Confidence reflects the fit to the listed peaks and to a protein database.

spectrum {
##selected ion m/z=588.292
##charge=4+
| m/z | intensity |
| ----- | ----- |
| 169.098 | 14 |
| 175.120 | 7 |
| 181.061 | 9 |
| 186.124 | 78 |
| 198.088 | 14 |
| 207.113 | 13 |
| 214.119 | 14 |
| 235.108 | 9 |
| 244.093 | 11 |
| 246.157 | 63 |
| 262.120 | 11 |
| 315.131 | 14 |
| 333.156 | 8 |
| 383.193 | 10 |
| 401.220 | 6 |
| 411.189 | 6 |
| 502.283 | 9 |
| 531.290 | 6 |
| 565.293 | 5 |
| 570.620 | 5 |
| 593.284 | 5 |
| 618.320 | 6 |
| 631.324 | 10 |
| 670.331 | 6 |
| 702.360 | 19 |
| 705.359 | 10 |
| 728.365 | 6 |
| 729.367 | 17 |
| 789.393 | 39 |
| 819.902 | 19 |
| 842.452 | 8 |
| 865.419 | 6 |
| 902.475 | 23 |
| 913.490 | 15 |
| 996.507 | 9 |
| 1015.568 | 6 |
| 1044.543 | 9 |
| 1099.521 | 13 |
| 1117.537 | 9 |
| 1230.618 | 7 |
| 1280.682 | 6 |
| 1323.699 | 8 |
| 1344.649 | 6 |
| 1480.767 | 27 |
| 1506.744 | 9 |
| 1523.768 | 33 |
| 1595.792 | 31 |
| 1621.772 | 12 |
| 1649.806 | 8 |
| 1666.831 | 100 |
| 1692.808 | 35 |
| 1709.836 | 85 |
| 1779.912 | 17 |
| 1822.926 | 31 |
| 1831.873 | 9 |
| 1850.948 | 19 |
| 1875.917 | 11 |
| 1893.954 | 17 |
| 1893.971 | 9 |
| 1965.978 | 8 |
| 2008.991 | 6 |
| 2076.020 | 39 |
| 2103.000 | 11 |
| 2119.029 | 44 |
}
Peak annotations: nothing assigned
Candidate sequences: no confident match

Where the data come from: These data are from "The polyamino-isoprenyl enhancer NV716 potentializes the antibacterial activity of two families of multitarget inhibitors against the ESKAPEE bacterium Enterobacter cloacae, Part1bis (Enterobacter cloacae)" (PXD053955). Source species: Enterobacter cloacae. The sample: strain: ATCC 23355; material: cell lysate; extract: streptavidin enrichment of click-labelled proteins. Protein digestion was performed with trypsin. MS/MS acquired on Q Exactive Plus. The peak lists were processed by MaxQuant, which moves fragments of known charge to their 1+ m/z.